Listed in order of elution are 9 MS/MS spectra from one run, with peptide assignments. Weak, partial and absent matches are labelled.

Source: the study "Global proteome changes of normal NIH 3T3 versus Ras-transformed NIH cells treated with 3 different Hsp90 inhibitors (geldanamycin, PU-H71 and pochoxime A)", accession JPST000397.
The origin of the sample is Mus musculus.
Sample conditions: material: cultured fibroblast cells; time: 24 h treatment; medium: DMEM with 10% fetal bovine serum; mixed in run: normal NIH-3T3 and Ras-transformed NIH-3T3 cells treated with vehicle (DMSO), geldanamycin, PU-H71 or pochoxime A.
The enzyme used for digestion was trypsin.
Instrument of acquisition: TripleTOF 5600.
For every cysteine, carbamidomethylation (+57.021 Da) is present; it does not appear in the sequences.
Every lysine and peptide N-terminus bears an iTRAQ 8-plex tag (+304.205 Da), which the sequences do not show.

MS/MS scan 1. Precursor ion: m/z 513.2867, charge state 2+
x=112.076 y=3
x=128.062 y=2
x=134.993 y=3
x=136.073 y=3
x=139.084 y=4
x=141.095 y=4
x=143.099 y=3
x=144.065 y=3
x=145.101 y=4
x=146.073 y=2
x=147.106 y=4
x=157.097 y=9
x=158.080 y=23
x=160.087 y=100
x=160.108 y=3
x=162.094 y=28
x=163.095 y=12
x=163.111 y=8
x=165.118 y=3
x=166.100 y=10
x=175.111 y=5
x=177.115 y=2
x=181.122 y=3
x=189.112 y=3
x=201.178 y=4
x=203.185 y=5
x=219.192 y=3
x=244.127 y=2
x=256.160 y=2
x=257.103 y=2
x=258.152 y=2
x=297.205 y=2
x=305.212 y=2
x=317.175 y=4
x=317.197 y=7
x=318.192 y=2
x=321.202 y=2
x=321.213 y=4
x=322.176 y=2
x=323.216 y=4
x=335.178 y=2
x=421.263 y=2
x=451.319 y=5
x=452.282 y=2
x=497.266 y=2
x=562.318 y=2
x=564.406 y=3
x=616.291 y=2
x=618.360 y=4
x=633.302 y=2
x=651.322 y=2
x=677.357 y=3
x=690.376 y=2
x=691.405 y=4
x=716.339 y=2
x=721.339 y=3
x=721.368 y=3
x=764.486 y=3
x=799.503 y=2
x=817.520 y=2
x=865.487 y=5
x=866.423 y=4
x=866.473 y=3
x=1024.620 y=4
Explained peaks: no assignments
Likeliest peptide: not identified

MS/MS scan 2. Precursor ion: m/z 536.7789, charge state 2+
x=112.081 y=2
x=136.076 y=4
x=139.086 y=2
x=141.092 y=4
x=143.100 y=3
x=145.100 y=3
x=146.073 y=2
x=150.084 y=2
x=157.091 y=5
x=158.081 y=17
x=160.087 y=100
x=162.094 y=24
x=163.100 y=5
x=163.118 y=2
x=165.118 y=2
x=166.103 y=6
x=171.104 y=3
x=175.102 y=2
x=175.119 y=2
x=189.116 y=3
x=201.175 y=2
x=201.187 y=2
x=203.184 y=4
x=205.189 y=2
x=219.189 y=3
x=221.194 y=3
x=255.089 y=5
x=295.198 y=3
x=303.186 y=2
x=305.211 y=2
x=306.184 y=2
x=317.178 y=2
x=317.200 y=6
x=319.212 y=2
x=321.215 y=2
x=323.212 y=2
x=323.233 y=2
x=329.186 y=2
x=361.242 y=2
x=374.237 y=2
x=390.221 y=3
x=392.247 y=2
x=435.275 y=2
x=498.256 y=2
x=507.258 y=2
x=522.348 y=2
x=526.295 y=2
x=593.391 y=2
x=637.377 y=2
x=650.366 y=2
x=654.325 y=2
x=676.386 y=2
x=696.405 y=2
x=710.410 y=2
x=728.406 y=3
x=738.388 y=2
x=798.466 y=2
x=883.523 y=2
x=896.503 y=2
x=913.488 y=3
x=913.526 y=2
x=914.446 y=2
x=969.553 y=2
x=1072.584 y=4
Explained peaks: no assignments
Likeliest peptide: none found

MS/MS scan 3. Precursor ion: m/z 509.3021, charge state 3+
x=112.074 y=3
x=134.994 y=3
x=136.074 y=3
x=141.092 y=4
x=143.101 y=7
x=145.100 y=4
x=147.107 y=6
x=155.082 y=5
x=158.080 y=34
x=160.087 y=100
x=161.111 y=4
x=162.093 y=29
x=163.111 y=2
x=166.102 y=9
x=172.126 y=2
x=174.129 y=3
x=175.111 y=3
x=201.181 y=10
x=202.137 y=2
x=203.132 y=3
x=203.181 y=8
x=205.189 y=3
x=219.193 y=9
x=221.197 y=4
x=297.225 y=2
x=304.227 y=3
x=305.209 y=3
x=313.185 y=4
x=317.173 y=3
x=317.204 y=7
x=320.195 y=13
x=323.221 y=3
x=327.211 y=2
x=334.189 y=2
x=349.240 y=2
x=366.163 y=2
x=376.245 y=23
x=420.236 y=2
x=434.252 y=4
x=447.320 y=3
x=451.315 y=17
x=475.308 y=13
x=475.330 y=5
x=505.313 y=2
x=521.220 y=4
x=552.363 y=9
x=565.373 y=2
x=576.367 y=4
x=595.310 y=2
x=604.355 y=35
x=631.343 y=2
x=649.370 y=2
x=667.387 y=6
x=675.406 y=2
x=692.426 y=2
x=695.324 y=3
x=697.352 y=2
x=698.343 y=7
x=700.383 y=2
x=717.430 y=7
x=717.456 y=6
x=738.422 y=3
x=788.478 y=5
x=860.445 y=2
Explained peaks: 451.32 y1; 552.36 y2; 667.39 y3; 738.42 y4; 420.24 y5++; 788.48 b5; 649.37 y3-H2O; 305.21 whole tag
Likeliest peptide: TLAPTADTK 75%

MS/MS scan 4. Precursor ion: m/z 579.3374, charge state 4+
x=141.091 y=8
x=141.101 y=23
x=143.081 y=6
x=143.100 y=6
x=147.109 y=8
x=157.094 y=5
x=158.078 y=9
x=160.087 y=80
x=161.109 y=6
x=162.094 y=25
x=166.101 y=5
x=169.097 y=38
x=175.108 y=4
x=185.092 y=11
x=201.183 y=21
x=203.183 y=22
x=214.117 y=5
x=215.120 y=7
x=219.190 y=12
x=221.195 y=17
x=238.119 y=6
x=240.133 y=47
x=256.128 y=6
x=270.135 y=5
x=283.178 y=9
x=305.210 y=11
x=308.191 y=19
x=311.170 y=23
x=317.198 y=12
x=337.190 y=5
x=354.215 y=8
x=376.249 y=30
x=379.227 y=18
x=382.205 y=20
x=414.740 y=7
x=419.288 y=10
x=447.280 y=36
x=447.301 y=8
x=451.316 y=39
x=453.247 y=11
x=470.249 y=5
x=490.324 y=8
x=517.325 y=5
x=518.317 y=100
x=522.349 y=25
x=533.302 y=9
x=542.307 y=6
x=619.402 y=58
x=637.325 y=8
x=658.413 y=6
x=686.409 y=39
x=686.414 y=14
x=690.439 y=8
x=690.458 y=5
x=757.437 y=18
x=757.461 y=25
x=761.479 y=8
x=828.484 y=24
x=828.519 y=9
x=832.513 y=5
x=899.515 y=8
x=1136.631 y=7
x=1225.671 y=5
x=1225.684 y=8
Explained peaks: no assignments
Likeliest peptide: no peptide assigned

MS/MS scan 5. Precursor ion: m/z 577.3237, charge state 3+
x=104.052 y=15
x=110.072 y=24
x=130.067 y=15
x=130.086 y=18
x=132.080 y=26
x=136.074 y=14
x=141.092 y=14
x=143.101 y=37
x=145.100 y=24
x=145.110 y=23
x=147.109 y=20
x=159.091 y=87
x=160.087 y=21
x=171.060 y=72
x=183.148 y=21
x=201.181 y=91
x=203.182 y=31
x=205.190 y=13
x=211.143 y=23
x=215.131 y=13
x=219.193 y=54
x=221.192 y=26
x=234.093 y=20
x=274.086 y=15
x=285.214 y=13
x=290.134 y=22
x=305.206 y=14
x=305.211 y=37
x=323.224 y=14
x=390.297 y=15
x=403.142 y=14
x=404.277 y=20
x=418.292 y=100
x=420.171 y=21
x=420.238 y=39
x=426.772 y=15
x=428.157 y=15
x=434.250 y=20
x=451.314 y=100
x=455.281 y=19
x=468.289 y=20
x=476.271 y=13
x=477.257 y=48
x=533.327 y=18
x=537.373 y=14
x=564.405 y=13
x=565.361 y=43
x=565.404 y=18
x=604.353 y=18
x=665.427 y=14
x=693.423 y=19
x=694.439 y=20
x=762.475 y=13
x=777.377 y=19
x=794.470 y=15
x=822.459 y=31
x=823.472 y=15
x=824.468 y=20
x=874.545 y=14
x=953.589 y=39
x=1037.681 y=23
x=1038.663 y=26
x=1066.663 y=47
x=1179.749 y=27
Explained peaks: no assignments
Likeliest peptide: unidentified

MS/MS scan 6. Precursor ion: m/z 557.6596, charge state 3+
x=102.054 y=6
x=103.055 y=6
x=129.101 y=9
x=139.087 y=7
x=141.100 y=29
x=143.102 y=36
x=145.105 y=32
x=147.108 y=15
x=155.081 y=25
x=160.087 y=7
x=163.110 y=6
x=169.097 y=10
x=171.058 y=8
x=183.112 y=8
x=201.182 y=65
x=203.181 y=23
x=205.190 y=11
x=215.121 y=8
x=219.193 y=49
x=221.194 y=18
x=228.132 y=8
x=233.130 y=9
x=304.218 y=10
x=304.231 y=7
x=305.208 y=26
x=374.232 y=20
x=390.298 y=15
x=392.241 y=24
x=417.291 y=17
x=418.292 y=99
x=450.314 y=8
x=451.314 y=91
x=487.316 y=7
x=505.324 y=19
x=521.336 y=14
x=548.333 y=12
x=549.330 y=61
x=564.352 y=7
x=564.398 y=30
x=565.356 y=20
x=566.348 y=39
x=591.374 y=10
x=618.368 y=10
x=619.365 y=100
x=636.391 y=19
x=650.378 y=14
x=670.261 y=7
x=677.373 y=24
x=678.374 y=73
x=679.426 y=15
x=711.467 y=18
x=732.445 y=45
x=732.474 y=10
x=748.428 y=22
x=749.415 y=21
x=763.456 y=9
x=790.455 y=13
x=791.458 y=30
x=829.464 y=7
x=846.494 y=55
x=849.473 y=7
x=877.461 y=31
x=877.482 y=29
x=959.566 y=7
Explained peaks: 451.31 y1; 565.36 y2; 392.24 b1; 505.32 b2; 619.37 b3; 732.45 b4; 959.57 b6; 548.33 y2-NH3; 487.32 b2-H2O; 591.37 a3; 305.21 whole tag
Likeliest peptide: SLNIQVM(+15.99)NK 95%

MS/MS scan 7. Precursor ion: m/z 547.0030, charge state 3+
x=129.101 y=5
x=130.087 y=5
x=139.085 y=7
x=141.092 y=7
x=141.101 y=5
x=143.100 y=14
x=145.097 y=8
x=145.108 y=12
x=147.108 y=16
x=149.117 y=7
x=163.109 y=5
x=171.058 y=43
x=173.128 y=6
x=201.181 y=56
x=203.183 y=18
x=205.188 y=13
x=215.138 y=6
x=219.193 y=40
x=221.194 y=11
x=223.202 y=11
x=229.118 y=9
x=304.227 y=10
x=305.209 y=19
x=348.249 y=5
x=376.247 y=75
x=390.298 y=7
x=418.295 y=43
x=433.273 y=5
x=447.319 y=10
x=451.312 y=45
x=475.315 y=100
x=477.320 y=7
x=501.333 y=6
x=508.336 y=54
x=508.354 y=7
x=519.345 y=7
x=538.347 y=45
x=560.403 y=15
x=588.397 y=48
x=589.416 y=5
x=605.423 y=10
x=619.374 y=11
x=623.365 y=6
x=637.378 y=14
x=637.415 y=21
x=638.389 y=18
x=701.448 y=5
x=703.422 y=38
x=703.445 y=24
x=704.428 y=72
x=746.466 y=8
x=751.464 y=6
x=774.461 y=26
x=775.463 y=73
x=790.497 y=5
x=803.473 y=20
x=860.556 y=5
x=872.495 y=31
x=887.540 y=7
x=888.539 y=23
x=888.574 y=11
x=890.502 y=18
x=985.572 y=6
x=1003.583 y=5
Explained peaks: no assignments
Likeliest peptide: not identified

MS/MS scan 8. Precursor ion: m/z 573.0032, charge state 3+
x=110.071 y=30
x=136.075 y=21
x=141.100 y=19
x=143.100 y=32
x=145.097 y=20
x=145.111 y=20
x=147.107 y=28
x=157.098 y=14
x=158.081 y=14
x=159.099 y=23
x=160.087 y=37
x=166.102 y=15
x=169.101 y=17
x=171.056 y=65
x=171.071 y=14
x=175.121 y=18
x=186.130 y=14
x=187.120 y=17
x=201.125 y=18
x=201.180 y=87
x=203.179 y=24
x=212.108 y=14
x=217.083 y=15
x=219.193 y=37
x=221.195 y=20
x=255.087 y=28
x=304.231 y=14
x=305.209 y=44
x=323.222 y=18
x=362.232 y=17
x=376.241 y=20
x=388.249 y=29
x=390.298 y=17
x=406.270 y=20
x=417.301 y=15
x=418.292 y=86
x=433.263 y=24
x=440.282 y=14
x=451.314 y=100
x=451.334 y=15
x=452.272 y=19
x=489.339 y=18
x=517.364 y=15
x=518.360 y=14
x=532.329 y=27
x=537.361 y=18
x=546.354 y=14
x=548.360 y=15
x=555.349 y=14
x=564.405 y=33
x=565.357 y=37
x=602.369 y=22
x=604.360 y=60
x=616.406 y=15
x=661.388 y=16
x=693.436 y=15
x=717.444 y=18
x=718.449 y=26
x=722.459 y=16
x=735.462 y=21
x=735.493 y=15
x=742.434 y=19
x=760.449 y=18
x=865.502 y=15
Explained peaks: no assignments
Likeliest peptide: unknown

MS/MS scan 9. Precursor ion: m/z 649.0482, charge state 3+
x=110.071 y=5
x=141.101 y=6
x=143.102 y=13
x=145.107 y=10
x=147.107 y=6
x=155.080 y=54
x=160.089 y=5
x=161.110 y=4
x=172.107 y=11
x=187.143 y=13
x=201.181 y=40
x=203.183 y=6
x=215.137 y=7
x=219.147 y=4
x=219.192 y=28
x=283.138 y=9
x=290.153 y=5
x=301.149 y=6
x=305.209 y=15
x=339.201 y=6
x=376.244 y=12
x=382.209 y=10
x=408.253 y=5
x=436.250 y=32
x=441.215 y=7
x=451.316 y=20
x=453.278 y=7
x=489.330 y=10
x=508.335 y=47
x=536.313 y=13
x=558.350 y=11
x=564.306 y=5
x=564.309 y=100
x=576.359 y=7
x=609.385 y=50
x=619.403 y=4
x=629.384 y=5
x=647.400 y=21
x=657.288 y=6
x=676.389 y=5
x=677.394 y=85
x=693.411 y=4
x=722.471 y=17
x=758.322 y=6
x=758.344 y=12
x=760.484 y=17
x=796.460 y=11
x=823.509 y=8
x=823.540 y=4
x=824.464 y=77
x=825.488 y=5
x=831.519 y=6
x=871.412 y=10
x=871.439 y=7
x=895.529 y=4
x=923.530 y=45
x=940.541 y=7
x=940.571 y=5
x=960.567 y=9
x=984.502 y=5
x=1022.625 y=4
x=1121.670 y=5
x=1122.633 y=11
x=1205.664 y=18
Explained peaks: no assignments
Likeliest peptide: none found